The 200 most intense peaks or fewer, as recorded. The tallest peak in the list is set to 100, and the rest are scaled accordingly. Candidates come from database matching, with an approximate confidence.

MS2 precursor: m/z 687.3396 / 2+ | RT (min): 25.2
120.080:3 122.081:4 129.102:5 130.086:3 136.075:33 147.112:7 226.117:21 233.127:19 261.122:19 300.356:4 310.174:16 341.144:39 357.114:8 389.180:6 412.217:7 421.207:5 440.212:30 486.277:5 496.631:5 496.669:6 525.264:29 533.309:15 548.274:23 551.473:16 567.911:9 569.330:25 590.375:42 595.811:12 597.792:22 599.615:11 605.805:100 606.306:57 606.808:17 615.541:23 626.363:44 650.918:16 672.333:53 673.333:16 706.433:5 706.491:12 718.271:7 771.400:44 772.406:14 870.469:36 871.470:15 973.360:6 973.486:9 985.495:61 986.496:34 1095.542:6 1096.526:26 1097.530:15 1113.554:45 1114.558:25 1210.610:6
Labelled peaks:
F immonium	120.080
y1-H2O	129.102
y1-NH3	130.086
Y immonium	136.075
y1	147.112
internal PQ	226.117
a2	233.127
b2	261.122
y2	310.174
internal PQD	341.144
b3	389.180
y3-NH3	421.207
internal PQDV	440.212
y4	525.264
y9-H2O 2+	548.274
y10 2+	605.805
y10 2+ iso1	606.306
y10 2+ iso2	606.808
y5	672.333
y5 iso1	673.333
y6	771.400
y6 iso1	772.406
y7	870.469
y7 iso1	871.470
y8	985.495
y8 iso1	986.496
y9-H2O	1095.542
y9-NH3	1096.526
y9-NH3 iso1	1097.530
y9	1113.554
y9 iso1	1114.558
y10	1210.610
Candidate: YPQDVVFSQYK
Reliability: 0.99
Precursor mass error: -1.2 ppm
Bond coverage: 9 of 10
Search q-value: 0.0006
Residues whose order the peaks leave open: S8-Q9

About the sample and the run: The sample was obtained from Spironucleus salmonicida. Sample conditions: extract: native anti-HA co-immunoprecipitation eluate. The proteins were cleaved with trypsin. Instrument | Orbitrap Fusion Lumos.